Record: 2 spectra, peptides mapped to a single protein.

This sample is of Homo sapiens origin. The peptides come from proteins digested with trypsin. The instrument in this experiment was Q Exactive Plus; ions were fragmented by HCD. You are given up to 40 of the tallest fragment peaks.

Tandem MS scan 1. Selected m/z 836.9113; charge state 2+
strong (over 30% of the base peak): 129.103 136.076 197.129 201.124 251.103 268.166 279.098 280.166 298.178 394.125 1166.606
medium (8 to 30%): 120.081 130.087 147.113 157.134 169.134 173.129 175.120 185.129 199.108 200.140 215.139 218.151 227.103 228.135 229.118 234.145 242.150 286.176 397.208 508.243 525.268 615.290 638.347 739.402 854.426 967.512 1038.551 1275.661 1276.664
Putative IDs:
* N[Deamidated]YDIGAALDTIQYSK, 98%
Fragment ions: {"251.103": "a2", "394.125": "b3", "279.098": "b2", "136.076": "imm(Y)", "1166.606": "y11", "129.103": "y1-H2O", "197.129": "internal-TI-H2O", "201.124": "internal-DI-CO", "147.113": "y1", "525.268": "y4", "185.129": "internal-AL", "397.208": "y3", "1038.551": "y9", "854.426": "y7", "234.145": "y2", "157.134": "internal-AL-CO", "242.150": "internal-IQ", "739.402": "y6", "967.512": "y8", "638.347": "y5", "508.243": "y4-NH3", "130.087": "y1-NH3", "215.139": "internal-TI", "229.118": "internal-DI"}

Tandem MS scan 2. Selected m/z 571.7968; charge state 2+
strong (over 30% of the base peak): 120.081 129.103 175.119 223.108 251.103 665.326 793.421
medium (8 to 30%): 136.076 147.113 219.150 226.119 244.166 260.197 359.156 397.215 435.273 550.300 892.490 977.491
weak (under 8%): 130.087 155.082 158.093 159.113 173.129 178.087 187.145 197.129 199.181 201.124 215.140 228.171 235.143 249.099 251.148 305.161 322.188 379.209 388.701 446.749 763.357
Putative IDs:
* SYVKDDIFR, 99%
Fragment ions: {"223.108": "a2", "793.421": "y6", "251.103": "b2", "665.326": "y5", "120.081": "imm(F)", "175.119": "y1", "892.490": "y7", "136.076": "imm(Y)", "435.273": "y3", "550.300": "y4", "397.215": "y6++", "359.156": "internal-KDD", "446.749": "y7++", "388.701": "y6-NH3++", "158.093": "y1-NH3", "228.171": "internal-VK", "322.188": "y2", "305.161": "y2-NH3"}

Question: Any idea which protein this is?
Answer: Sequestosome-1 (SQSTM1, Q13501).

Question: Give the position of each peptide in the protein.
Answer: SYVKDDIFR (88-96), NYDIGAALDTIQYSK (421-435).

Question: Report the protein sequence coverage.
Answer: Covered: 24 of 440 residues = 5%.